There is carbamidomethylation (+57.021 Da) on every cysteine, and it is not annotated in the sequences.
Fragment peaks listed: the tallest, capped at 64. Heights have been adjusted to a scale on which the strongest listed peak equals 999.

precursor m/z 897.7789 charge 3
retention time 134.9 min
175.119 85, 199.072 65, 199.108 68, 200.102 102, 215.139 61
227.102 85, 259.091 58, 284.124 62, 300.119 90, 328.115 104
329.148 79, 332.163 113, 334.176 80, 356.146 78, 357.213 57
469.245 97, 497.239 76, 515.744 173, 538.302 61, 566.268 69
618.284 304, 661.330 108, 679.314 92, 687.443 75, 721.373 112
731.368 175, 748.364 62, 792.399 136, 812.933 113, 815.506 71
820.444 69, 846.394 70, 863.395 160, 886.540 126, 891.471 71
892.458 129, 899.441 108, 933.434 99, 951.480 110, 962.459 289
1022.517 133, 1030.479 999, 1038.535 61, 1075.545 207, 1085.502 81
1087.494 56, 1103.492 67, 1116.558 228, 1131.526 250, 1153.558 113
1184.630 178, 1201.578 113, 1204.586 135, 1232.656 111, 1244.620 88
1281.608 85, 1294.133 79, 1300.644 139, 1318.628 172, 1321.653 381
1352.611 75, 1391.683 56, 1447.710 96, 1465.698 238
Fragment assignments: 175.119 [y1+]; 618.284 [y6+]; 731.368 [y7+]; 846.394 [y8+]; 933.434 [y9+]; 1030.479 [y10+]; 515.744 [y10++]; 1131.526 [y11+]; 566.268 [y11++]; 1244.620 [y12+]; 1391.683 [y13+]; 357.213 [b3+]; 1201.578 [b10+]; 1300.644 [b11+]; 1447.710 [b12+]; 300.119 [internal-PSD]; 329.148 [internal-PSGS]
Best hit: VKEVVEDLCEVFLTPSDLPSGSDR, 90%
Chemical formula: C116H187N29O42S
Monoisotopic mass: 2690.3109 Da
Bond coverage: 11 of 23
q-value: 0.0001
From protein: 3-deoxy-manno-octulosonate cytidylyltransferase (kdsB, O66914)
Protein's organism: Aquifex aeolicus
Measured neutral mass: 2690.315 Da
Order taken from the database: V1-E3, V4-E10, P19-D23

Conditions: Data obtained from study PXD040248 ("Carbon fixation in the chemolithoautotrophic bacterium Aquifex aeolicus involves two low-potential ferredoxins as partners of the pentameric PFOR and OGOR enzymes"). Origin (species): Aquifex aeolicus. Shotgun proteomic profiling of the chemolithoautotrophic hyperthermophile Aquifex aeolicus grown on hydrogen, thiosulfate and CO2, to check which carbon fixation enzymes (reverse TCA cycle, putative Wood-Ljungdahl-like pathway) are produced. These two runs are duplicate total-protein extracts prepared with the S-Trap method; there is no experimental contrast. Sample details: strain: VF5; material: cells; medium: SME mineral medium with thiosulfate under H2/CO2; time: late exponential phase; extract: total protein extract (5% SDS), S-Trap digestion. Proteolytic enzyme: trypsin. The fragmentation method was HCD, and the measurements were made on Q Exactive.